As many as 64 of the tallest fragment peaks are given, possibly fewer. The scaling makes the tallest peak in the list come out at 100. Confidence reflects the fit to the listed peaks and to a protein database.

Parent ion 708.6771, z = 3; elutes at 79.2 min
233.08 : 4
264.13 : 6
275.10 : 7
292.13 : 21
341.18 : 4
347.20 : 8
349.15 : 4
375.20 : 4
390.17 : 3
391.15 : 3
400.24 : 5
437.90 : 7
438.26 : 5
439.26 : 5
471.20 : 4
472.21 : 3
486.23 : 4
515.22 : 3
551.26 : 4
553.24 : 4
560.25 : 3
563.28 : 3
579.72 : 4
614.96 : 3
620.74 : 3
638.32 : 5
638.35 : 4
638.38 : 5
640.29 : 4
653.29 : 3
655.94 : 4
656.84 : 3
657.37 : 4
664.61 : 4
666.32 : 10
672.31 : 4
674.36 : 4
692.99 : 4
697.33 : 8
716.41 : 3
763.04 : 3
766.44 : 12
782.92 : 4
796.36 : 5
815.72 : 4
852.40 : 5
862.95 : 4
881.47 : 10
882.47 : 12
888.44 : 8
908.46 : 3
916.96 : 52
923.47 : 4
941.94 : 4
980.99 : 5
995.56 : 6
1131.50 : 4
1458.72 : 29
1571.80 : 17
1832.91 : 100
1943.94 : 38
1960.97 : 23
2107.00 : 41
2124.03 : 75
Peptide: YQGGFIWDYIDQSIYKK [0.99]
Modified residues: none | Chemical formula: C102H142N22O28 | Calculated monoisotopic mass: 2123.0364 Da | Matched intensity: 67% | Bonds covered: 10 of 16 | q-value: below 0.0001 | Measured neutral mass: 2123.009 Da
Fragment assignments: 438.26 y3+ | 638.38 y5+ | 766.44 y6+ | 881.47 y7+ | 1458.72 y11+ | 1571.80 y12+ | 888.44 y14++ | 1832.91 y15+ | 916.96 y15++ | 1960.97 y16+ | 980.99 y16++ | 292.13 b2+ | 349.15 b3+ | 553.24 b5+ | 666.32 b6+ | 852.40 b7+ | 908.46 y15-NH3++ | 1943.94 y16-NH3+ | 275.10 b2-NH3+ | 2124.03 prec+ | 375.20 internal-GGFI | 390.17 internal-QGGF

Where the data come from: The protease used was trypsin.